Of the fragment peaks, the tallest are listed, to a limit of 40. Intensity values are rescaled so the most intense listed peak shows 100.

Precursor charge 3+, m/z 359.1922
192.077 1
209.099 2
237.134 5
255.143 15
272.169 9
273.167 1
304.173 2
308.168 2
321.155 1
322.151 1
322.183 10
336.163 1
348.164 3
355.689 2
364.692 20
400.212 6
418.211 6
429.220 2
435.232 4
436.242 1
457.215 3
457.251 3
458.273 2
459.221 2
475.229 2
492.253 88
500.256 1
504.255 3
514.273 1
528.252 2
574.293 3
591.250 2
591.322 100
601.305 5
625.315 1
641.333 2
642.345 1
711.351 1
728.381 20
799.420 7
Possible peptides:
* YLAHVGYPR	0.99
Elemental formula: C51H74N14O12 | Calculated monoisotopic mass: 1074.5611 Da | Explained intensity: 86% | Bonds covered: 6 of 8 | Protein: Portal protein (11, Q9B0B0) | Protein positions: 54-62 | Measured neutral mass: 1074.555 Da
Peak identities: 237.13 [internal HV]; 255.14 [y2-NH3]; 272.17 [y2]; 308.17 [internal AHV]; 322.18 [internal LAH]; 364.69 [y6++]; 400.21 [y7++]; 435.23 [y3]; 457.22 [internal HVGY]; 475.23 [y4-NH3]; 492.25 [y4]; 574.29 [y5-NH3]; 591.32 [y5]; 641.33 [b6]; 711.35 [y6-NH3]; 728.38 [y6]; 799.42 [y7]

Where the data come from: The sample was prepared from Mycobacterium phage Bxb1. Sample conditions: material: purified phage particles; extract: SDS lysate, S-trap tryptic digest. Enzymatic digestion was performed using trypsin. Data acquired on timsTOF Pro 2.